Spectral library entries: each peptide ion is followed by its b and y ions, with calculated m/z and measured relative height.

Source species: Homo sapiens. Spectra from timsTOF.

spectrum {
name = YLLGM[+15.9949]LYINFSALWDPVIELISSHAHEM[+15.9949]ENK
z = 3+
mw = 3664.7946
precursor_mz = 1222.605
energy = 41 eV
MZ	I(rel)	ion
649.793	1000	y11^2+
1098.463	239	y9
1132.554	835	y19^2+
1185.495	207	y10
1285.123	346	y22^2+
1331.670	330	b11
1411.663	106	y12
}

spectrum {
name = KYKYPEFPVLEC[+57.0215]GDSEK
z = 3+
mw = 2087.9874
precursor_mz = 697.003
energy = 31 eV
MZ	I(rel)	ion
276.155	256	y2
292.166	374	b2
824.309	410	y7
899.422	1000	y15^2+
971.948	338	b16^2+
980.953	395	y16^2+
}

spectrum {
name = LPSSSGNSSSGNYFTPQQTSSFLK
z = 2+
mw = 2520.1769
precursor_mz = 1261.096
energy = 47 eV
MZ	I(rel)	ion
407.265	649	y3
581.329	792	y5
643.305	883	b7
810.436	1000	y7
1075.465	857	b12
1136.595	338	y10
}

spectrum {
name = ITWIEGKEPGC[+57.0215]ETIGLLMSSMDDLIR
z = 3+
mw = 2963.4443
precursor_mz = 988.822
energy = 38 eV
MZ	I(rel)	ion
288.203	361	y2
401.218	729	b3
401.287	335	y3
514.302	571	b4
516.314	279	y4
590.789	369	y10^2+
631.341	305	y5
643.345	215	b5
700.829	373	b12^2+
751.353	399	b13^2+
762.381	1000	y6
807.895	361	b14^2+
836.406	266	b15^2+
847.429	494	y15^2+
849.413	240	y7
892.948	326	b16^2+
936.445	236	y8
949.490	575	b17^2+
957.504	193	b8
1004.481	369	y18^2+
1015.010	150	b18^2+
1058.526	592	b19^2+
1067.486	476	y9
1069.002	438	y19^2+
1161.561	155	y21^2+
1167.562	438	b21^2+
1180.570	296	y10
1271.609	331	b11
1282.589	511	b23^2+
1350.676	309	y12
1614.783	279	b14
1671.805	180	b15
}

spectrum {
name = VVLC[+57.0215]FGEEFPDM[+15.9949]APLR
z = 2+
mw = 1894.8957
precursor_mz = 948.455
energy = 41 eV
MZ	I(rel)	ion
385.256	970	y3
456.293	840	y4
472.259	1000	b4
718.355	310	y6
805.391	530	b7
815.408	730	y7
934.434	710	b8
962.476	430	y8
1081.502	940	b9
1091.519	440	y9
1220.562	480	y10
1277.583	520	y11
1424.651	340	y12
}